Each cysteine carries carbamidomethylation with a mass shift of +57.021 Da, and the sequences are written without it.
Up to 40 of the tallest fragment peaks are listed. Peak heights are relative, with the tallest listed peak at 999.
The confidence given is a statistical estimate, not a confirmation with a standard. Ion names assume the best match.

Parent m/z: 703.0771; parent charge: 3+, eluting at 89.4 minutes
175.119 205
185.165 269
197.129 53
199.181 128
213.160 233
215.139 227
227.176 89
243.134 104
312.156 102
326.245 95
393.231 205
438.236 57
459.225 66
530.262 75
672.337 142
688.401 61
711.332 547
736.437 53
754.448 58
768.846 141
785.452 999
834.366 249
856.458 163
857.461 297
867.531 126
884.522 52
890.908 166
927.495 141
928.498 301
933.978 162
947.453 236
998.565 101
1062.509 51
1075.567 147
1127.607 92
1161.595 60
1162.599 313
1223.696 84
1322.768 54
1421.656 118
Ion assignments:
175.119 y1
393.231 y7(2+)
688.401 y6
736.437 b8-H2O
754.448 b8
785.452 y7
867.531 b9
884.522 y8
998.565 y9
1127.607 y10
1223.696 b12
1322.768 b13
Top hit: SLKPGALSIIENVPTIEGLR [90%]
Mods: none; Elemental formula: C94H163N25O29; Precursor mass error: +2.2 ppm; Intensity explained: 31%; Backbone bonds with an ion: 8 of 19; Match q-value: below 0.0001; Residues the ladder does not order: S1-S8, T15-L19
Probably co-isolated: ELSFAALSFYQK (2+), giving b2 243.134, y3 438.236, y5 672.337, y7 856.458, y8 927.495, y10 1161.595

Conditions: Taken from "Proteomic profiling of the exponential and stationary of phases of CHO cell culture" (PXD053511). The sample originates from Cricetulus griseus. Sample details: strain: CHO-K1GS (non-antibody producing); material: cell pellet; medium: CD FortiCHO with 4 mM L-glutamine; treatment: cycloheximide before harvest; dose: 100 µg/ml for 5 min; time: 96 h (exponential phase). The enzyme used for digestion was trypsin. Tandem mass spectra were obtained on Orbitrap Eclipse by means of HCD fragmentation.